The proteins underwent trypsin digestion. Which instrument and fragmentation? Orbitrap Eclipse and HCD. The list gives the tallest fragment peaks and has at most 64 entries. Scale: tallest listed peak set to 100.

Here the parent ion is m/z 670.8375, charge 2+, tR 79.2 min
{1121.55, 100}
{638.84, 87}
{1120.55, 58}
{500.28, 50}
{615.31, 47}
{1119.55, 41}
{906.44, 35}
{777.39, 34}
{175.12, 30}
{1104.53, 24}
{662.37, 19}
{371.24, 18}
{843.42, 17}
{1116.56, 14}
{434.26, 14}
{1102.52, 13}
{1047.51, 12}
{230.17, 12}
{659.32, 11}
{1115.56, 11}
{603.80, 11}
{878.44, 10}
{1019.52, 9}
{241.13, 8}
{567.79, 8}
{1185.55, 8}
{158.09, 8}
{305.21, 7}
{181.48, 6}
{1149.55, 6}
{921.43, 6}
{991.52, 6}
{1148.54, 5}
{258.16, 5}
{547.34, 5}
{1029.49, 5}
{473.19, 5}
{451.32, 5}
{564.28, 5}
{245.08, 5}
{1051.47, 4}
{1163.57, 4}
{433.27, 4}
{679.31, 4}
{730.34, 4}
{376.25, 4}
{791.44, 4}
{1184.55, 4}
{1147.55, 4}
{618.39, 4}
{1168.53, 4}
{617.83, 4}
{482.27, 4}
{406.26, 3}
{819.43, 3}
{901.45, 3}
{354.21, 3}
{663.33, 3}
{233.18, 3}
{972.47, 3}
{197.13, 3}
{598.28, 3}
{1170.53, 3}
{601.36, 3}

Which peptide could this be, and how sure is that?
1. (+304.21)-ELDDELM(+15.99)R	very strong

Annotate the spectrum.
175.12 -> y1, 564.28 -> y4, 679.31 -> y5, 434.26 -> b1, 547.34 -> b2, 662.37 -> b3, 777.39 -> b4, 906.44 -> b5, 1019.52 -> b6, 158.09 -> y1-NH3, 258.16 -> y2-CH4SO, 371.24 -> y3-CH4SO, 500.28 -> y4-CH4SO, 615.31 -> y5-CH4SO, 730.34 -> y6-CH4SO, 843.42 -> y7-CH4SO, 1148.54 -> b7-H2O, 406.26 -> a1, 878.44 -> a5, 991.52 -> a6, 638.84 -> precursor-CH4SO++, 305.21 -> whole tag, 1149.55 -> b7-H2O isotope

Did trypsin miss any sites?
There are none.